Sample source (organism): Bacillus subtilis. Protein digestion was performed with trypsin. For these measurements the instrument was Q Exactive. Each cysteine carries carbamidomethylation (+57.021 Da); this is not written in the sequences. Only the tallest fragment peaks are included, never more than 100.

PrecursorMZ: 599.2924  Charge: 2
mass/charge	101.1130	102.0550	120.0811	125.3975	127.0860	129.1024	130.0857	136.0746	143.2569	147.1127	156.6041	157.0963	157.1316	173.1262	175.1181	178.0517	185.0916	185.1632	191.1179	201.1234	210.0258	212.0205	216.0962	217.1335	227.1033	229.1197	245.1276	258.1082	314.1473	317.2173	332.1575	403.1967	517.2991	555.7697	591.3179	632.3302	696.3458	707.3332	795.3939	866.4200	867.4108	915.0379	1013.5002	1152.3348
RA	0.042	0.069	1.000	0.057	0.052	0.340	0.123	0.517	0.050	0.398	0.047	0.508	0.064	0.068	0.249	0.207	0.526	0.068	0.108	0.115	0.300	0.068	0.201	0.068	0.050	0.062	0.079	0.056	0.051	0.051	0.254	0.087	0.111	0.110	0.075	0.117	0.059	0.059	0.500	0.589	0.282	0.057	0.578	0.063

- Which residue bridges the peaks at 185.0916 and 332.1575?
  The match is phenylalanine (F): gap 147.0659, residue mass 147.0684.

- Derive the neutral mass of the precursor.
  Computed: 1196.570 Da. Method: (m/z − 1.00728) × 2.

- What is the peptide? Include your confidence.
  SPFAYDGEAIK
Chance of being right: 0.99

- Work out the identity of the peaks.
  120.0811 immonium F
866.4200 y8
1013.5002 y9
185.0916 b2
136.0746 immonium Y
157.0963 a2
795.3939 y7
147.1127 y1
129.1024 y1-H2O
332.1575 b3
130.0857 y1-NH3
632.3302 y6
517.2991 y5
555.7697 y10(2+)
403.1967 b4
245.1276 int(PF)
102.0550 immonium E
217.1335 int(PF-CO)
258.1082 int(GEA)
314.1473 b3-H2O

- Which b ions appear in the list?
  b2, b3 and b4.

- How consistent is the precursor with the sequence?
  A theoretical m/z of 599.2930 puts the error at -0.9 ppm.